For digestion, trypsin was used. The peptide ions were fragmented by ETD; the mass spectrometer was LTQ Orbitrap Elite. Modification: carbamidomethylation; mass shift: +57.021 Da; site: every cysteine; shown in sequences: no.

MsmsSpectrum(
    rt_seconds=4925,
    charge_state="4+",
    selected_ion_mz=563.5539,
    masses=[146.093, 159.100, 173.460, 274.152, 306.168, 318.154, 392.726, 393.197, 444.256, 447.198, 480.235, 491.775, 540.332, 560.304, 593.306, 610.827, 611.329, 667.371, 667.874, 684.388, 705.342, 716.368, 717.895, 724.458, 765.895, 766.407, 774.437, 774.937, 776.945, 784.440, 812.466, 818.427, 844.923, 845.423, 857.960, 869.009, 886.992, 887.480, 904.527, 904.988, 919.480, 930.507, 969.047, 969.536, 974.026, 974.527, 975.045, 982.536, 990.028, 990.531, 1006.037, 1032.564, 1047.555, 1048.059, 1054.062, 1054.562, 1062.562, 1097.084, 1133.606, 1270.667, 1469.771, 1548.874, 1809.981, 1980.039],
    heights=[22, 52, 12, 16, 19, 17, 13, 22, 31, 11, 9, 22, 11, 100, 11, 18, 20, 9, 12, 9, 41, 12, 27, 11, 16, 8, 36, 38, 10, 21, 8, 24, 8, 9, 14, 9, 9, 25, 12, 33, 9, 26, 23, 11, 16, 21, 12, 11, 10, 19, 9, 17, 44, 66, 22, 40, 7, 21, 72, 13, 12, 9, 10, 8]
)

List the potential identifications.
{"QQAVRPSTPHTITLQPSSFR": "99%"}

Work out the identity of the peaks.
146.093 c1
159.100 z1
274.152 c2
306.168 z2
392.726 c7++
393.197 z3
444.256 c4
480.235 z4
491.775 c9++
560.304 c10++
593.306 y5
610.827 c11++
611.329 c11++ isotope
667.371 c12++
667.874 c12++ isotope
705.342 z6
717.895 c13++
774.437 c14++
774.937 c14++ isotope
784.440 c7
818.427 z7
886.992 c16++
904.988 z16++
919.480 z8
930.507 c17++
974.026 c18++
974.527 c18++ isotope
982.536 c9
990.028 z18++
990.531 z18++ isotope
1032.564 z9
1047.555 c19++
1048.059 c19++ isotope
1054.062 z19++
1054.562 z19++ isotope
1133.606 z10
1270.667 z11
1469.771 z13+H

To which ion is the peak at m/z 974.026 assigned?
m/z 974.026 is due to c18++, that is, the first 18 residues (QQAVRPSTPHTITLQPSS), charge 2+.

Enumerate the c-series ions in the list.
c1, c2, c4, c7, c9, c10, c11, c12, c13, c14, c16, c17, c18 and c19.

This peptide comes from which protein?
Sterol regulatory element-binding protein cleavage-activating protein (Scap, Q6GQT6), residues 477 to 496.

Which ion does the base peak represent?
For m/z 560.304, the assignment is c10++: the first 10 residues (QQAVRPSTPH), charge 2+.